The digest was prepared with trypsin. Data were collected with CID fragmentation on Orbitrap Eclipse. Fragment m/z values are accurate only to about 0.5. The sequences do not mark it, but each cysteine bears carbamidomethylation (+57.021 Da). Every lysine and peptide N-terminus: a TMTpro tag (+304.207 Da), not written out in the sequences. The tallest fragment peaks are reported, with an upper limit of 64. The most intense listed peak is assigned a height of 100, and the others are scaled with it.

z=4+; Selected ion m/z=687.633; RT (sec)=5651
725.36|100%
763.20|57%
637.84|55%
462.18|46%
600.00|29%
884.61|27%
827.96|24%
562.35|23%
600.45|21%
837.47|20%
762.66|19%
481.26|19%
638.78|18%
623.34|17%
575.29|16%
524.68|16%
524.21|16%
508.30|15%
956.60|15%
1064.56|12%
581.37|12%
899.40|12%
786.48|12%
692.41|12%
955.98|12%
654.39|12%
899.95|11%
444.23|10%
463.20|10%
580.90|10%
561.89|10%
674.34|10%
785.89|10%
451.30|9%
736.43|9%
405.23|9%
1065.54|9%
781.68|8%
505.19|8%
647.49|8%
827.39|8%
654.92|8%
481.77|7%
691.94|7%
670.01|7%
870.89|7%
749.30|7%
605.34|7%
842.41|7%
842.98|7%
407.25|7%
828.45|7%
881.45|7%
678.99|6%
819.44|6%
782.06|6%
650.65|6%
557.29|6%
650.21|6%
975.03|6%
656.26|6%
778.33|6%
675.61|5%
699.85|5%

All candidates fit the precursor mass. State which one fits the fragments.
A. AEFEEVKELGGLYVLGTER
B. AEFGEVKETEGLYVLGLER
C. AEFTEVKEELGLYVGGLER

A, which is AEFEEVKELGGLYVLGTER.

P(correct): 99%
Ions assigned: 462.18 -> y4, 837.47 -> y7, 575.29 -> y5, 1064.56 -> y10, 899.40 -> b11 2+, 955.98 -> b12 2+, 444.23 -> y4-H2O, 463.20 -> y4 13C, 674.34 -> y6, 405.23 -> y3, 1065.54 -> y10 13C, 505.19 -> b2, 870.89 -> b10 2+, 842.41 -> b9 2+, 819.44 -> y7-H2O, 557.29 -> y5-H2O